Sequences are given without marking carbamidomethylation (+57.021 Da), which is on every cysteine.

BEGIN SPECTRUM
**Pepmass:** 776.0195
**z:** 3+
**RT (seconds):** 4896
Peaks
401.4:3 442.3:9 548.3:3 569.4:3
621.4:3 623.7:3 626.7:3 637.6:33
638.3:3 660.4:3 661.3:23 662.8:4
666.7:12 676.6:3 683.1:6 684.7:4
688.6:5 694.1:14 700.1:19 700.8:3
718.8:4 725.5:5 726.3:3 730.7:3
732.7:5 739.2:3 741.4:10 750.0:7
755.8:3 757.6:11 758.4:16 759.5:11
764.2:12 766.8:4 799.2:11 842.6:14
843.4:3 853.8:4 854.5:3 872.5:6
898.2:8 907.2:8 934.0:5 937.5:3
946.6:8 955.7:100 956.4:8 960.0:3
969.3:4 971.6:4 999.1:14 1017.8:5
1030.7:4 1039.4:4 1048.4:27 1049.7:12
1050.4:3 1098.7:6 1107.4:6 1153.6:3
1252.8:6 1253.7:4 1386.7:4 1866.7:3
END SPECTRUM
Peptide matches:
- IDTSPESPDHYLVDHCIDGR	firm, 99%
Chemical formula: C98H148N28O36S; Calculated mass: 2325.0332 Da; Error: +1.5 ppm; Explained intensity: 58%; Order not shown by the fragments: I1-D2, P8-V13, I17-D18, G19-R20
What each peak is: y6 at 757.6, y7 at 872.5, y13^2 at 799.2, y14^2 at 842.6, y15^2 at 907.2, y16^2 at 955.7, y16^3 at 637.6, y17^2 at 999.1, y17^3 at 666.7, y18^2 at 1049.7, y18^3 at 700.1, b15^2 at 853.8, b16 at 1866.7, b16^2 at 934.0, b18^2 at 1048.4, y4-H2O at 442.3, y12-H2O^2 at 741.4, y18-H2O^3 at 694.1, b13-H2O^2 at 718.8

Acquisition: Species sampled: Canis lupus familiaris. Sample conditions: strain: MDCK; material: extracellular vesicles from conditioned medium; medium: MEM with 5% exosome-depleted FBS; extract: ultracentrifugation pellet, tryptic digest. The peptides result from digestion with trypsin. Instrument: LTQ Orbitrap Elite. The fragment scans are low resolution (about ±0.5 m/z).